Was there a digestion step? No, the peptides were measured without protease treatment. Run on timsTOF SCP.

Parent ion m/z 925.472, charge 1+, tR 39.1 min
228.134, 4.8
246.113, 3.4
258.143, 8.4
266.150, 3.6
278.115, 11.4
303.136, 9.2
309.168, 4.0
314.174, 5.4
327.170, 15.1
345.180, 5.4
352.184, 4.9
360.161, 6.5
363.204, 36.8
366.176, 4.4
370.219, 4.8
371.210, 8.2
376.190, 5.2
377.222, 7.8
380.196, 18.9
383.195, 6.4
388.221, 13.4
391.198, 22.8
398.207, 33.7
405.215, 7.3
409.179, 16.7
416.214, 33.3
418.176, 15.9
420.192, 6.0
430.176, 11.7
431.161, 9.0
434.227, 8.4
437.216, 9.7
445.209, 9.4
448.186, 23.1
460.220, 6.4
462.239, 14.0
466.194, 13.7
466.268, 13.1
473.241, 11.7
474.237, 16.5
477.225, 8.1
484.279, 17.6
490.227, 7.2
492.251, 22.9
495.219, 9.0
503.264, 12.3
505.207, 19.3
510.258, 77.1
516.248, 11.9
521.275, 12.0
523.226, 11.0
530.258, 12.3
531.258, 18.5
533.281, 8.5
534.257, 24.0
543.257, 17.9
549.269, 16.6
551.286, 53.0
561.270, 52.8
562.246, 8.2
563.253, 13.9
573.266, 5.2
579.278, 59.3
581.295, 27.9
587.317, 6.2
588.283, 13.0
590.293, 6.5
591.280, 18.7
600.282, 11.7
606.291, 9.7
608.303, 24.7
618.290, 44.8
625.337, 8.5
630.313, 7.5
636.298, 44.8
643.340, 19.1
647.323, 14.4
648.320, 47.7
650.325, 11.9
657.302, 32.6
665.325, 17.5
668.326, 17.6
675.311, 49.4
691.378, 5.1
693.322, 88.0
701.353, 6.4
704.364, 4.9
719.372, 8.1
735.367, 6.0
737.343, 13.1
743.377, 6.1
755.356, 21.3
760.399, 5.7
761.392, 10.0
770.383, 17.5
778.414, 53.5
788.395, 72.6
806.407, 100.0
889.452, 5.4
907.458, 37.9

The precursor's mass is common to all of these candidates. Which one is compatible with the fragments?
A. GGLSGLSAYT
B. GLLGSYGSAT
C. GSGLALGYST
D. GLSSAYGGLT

Pick D, GLSSAYGGLT.

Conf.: confident
Fragment ions: 806.407 b9, 693.322 b8, 510.258 y5, 788.395 b9-H2O, 579.278 b6, 778.414 a9, 551.286 a6, 561.270 b6-H2O, 675.311 b8-H2O, 618.290 b7-H2O, 636.298 b7, 907.458 precursor-H2O, 398.207 b5-H2O, 416.214 b5, 581.295 y6, 608.303 a7, 492.251 y5-H2O, 391.198 internal-YGGL, 755.356 y8, 668.326 y7, 665.325 a8, 409.179 internal-SSAY, 388.221 a5, 737.343 y8-H2O, 278.115 internal-YGG, 258.143 b3, 345.180 b4, 228.134 internal-GGL, 246.113 internal-SSA